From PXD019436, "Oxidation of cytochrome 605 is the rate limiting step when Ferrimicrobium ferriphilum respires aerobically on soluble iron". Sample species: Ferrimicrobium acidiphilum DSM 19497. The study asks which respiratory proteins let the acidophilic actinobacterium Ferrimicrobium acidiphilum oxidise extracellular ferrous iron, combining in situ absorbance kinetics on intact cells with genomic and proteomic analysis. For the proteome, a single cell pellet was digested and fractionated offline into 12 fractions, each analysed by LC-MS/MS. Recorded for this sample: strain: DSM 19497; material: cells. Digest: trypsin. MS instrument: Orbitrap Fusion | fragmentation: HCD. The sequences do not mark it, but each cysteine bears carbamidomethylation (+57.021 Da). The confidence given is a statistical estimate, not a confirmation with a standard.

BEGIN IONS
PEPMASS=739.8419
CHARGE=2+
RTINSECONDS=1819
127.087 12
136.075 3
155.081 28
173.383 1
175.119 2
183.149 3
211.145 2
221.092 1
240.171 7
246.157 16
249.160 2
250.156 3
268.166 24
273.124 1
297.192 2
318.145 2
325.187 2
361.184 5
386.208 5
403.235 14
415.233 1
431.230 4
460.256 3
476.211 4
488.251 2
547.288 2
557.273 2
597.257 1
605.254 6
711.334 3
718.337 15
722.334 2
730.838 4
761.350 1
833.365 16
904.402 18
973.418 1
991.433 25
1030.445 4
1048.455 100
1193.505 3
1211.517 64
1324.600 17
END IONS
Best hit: GPLYGSADLEDDAR
Reliability: very strong
Modifications: none
Theoretical neutral mass: 1477.6685 Da
Bond coverage: 13 of 13
Protein's organism: Ferrimicrobium acidiphilum
Residues whose order the peaks leave open: none
Identified fragments:
- a2, 127.087
- imm Y, 136.075
- b2, 155.081
- y1, 175.119
- internal PL-28, 183.149
- internal PL, 211.145
- internal YG, 221.092
- a3, 240.171
- y2, 246.157
- b3-18, 250.156
- b3, 268.166
- y3, 361.184
- a4, 403.235
- b4, 431.230
- a5, 460.256
- y4, 476.211
- b5, 488.251
- b6-18, 557.273
- y11-18(2+), 597.257
- y5, 605.254
- y13(2+), 711.334
- y6, 718.337
- p-18(2+), 730.838
- b8, 761.350
- y7, 833.365
- y8, 904.402
- y9-18, 973.418
- y9, 991.433
- y10-18, 1030.445
- y10, 1048.455
- y11-18, 1193.505
- y11, 1211.517
- y12, 1324.600